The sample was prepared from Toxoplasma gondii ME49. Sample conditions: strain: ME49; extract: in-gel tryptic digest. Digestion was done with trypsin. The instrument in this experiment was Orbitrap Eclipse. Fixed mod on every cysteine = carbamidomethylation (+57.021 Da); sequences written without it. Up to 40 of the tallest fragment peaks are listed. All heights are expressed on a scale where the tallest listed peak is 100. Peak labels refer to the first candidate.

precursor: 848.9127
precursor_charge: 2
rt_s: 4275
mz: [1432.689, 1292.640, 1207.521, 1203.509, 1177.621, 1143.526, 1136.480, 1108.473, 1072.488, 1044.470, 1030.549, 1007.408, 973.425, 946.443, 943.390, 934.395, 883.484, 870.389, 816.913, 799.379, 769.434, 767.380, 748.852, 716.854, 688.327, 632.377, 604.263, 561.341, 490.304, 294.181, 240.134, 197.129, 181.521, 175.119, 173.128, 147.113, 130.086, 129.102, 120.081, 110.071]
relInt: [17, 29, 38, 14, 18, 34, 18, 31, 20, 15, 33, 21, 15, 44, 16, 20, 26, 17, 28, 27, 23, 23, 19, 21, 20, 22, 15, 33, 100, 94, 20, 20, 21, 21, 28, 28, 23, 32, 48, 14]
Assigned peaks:
147.113: y1
294.181: y2
490.304: y4
561.341: y5
632.377: y6
769.434: y7
883.484: y8
1030.549: y9
1177.621: y10
1292.640: y11
748.852: y13^2
799.379: y14^2
1136.480: b10
1207.521: b11
604.263: b11^2
129.102: y1-18
130.086: y1-17
716.854: y13-64^2
767.380: y14-64^2
240.134: b3-18
1072.488: b10-64
1143.526: b11-64
173.128: a2
816.913: parent-64^2
197.129: int. PV
110.071: immonium H
120.081: immonium F
ID: VTGM[Oxidation]DFFNHAAPVFK - confident
Mods: oxidation on M4 | Formula: C79H113N19O21S | Error: +1.7 ppm | Explained intensity: 75% | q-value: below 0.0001 | From protein: Dense granule protein GRA12 (GRA12, S8GHD8) | Position in protein: 333-347 | Organism: Toxoplasma gondii